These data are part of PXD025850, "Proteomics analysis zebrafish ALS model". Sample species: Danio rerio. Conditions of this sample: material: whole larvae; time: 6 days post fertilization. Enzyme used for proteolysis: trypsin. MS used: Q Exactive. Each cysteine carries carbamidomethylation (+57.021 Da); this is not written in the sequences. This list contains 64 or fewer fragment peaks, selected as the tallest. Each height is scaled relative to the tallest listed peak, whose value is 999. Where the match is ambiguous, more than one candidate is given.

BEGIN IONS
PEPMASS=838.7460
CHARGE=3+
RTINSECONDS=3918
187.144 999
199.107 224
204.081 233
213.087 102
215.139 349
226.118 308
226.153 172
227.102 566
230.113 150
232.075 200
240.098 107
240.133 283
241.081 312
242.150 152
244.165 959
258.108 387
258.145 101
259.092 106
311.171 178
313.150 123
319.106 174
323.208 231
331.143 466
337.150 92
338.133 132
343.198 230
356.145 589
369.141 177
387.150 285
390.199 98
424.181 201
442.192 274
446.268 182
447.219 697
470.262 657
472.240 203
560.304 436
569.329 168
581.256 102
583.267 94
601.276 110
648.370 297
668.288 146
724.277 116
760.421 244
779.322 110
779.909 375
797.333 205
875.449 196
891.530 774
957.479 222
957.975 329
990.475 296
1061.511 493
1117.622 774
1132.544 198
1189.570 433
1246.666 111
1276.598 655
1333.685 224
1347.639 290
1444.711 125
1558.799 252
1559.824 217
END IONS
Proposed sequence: TLQEEPEEPQSEPEPPKVPEPK
ID confidence: near certain, 99%
Alternative assignments: none
PTMs: none
Elemental formula: C110H172N26O41
Bond coverage: 11 of 21
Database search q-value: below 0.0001
Protein: Thioredoxin domain-containing protein 5 (txndc5, F1R184)
Measured neutral mass: 2513.216 Da
Order taken from the database: T1-L2, P6-E8, P9-S11, P13-E14, P15-K17, P19-E20, P21-K22
Assigned peaks: 244.165 [y2], 470.262 [y4], 569.329 [y5], 891.530 [y8], 446.268 [y8++], 1117.622 [y10], 1246.666 [y11], 1558.799 [y14], 779.909 [y14++], 957.479 [y17++], 215.139 [b2], 343.198 [b3], 472.240 [b4], 601.276 [b5], 226.153 [y2-H2O], 583.267 [b5-H2O], 187.144 [a2], 313.150 [int. PQS], 323.208 [int. PPK], 338.133 [int. EEP-H2O], 356.145 [int. EEP], 369.141 [int. QEE-H2O], 387.150 [int. QEE], 442.192 [int. EPQS], 581.256 [int. PEEPQ], 648.370 [int. PEPPKV], 668.288 [int. PEEPQS], 957.975 [y17++ isotope]